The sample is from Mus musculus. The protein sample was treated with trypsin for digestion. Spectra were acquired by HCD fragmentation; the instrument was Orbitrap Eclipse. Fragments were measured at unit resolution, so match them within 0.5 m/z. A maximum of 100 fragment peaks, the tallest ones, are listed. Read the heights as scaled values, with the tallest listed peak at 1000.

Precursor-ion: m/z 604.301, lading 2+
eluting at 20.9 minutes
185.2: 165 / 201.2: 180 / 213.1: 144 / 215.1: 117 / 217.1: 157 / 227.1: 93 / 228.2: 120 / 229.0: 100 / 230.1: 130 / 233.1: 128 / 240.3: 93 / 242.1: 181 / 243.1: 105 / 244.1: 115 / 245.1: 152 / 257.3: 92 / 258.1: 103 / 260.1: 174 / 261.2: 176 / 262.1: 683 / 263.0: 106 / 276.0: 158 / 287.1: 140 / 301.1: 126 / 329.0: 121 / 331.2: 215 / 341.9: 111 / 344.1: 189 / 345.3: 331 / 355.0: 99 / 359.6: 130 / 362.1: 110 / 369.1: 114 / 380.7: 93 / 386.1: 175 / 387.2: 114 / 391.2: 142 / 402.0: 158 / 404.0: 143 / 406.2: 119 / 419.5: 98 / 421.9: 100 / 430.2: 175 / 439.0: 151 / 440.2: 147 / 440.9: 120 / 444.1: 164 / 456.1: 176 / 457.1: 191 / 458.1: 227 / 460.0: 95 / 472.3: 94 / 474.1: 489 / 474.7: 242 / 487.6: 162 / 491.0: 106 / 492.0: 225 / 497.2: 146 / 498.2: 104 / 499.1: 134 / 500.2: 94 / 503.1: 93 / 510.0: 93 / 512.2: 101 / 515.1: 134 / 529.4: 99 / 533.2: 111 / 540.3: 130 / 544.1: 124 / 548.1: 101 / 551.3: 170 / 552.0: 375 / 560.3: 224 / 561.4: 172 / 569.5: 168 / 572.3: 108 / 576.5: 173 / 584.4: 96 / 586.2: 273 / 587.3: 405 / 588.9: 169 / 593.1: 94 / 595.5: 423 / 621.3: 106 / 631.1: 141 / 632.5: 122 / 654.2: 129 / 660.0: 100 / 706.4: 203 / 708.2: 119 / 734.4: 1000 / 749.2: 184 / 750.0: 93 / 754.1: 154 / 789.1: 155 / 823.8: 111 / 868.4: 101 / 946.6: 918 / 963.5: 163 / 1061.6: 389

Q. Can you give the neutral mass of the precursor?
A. 1206.587 Da [(m/z − 1.00728) × 2].

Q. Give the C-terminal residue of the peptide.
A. Lysine, symbol K.

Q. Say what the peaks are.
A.
ion	m/z
a2	230.1
b2	258.1
y2	262.1
b3-H2O	369.1
a4	430.2
b4	458.1
y4	474.1
y5	587.3
p-H2O^2	595.5
b5	621.3
b6	734.4
b8	946.6
b9	1061.6

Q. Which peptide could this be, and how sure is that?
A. RTEAYLPDDK
P(correct): 99%
Competing matches: nothing close